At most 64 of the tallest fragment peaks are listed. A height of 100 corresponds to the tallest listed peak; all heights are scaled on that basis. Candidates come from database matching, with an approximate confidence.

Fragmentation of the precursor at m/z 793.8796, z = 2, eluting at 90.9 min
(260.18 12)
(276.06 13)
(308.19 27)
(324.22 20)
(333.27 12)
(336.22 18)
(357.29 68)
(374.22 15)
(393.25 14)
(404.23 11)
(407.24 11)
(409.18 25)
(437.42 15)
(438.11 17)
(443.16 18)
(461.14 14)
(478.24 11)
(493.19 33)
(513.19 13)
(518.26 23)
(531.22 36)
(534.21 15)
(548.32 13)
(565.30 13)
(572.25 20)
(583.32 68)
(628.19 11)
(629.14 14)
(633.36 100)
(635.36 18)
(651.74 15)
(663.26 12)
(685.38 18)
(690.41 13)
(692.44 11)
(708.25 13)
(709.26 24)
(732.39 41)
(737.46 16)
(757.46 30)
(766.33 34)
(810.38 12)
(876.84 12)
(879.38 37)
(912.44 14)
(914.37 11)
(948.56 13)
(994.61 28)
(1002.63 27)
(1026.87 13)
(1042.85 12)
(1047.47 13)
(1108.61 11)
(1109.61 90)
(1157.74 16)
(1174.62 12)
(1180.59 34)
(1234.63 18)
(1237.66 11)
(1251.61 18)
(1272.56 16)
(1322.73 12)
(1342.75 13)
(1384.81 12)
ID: YTAAADDFVTAQSAR
Chance of being right: 0.99
Precursor mass error: +4.7 ppm | Explained intensity: 38% | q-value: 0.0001 | Protein match: Hypothetical_protein_conserved (CGC20_30950, A0A3S7WRP0) | Position in protein: 54-68 | Species: Leishmania donovani | Measured neutral mass: 1585.745 Da | Residues the ladder does not order: Y1-T2, T10-A11, S13-R15
Fragment ions: y6 at 633.36; y10 at 1109.61; y7 at 732.39; y8 at 879.38; y11 at 1180.59; y9 at 994.61; a3 at 308.19; b3 at 336.22; y12 at 1251.61; y12-NH3 at 1234.63; y4 at 461.14; b7 at 708.25; a6 at 565.30; y13 at 1322.73; y3 at 333.27; b12-NH3 at 1237.66; b4 at 407.24; b11-H2O at 1108.61; b5 at 478.24

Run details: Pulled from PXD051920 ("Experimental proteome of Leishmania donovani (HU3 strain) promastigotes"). Organism: Leishmania donovani. Sample details: strain: HU3; material: promastigote cells; time: mid-logarithmic growth phase; medium: RPMI with 10% fetal bovine serum and hemin. Protein digestion was performed with trypsin. Data were collected on LTQ Orbitrap Velos. Expect fragment mass errors of up to 0.5 m/z.